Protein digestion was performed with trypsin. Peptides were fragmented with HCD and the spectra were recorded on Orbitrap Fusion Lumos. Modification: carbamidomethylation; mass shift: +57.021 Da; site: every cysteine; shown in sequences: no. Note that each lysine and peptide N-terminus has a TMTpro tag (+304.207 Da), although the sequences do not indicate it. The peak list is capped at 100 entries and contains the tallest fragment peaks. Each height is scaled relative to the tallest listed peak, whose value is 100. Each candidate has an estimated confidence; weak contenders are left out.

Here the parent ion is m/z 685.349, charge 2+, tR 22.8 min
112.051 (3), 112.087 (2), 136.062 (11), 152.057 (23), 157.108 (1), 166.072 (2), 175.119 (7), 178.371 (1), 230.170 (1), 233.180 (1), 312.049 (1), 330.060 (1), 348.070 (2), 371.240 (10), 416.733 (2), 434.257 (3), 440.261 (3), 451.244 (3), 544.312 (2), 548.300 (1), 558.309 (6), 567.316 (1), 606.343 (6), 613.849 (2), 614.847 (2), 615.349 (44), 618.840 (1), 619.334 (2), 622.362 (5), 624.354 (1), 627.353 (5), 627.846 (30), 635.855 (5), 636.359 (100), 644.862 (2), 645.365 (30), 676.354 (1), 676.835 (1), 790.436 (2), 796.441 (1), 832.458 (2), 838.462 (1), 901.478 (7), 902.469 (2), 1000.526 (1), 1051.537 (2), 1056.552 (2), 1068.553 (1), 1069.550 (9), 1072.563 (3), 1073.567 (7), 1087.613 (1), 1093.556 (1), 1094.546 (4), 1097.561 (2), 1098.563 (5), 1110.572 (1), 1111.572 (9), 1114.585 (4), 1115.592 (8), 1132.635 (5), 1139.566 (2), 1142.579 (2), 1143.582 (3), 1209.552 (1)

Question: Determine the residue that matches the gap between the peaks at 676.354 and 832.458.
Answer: The gap amounts to 156.104; the matching residue is arginine (R) at residue mass 156.101.

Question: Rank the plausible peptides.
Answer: ENQRS(+79.97)PVR (prob. 0.99)

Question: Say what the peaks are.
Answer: 112.087: R-NH3 immonium | 157.108: y1-H2O+ | 175.119: y1+ | 371.240: y3+ | 416.733: b4++ | 434.257: b1+ | 440.261: y4-H3PO4+ | 451.244: b5-H3PO4++ | 548.300: b2+ | 636.359: parent-H3PO4++ | 676.354: b3+ | 676.835: parent-NH3++ | 832.458: b4+ | 838.462: y7-H3PO4+ | 901.478: b5-H3PO4+

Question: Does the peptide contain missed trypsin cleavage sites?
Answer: Yes: after R4 (1 in all).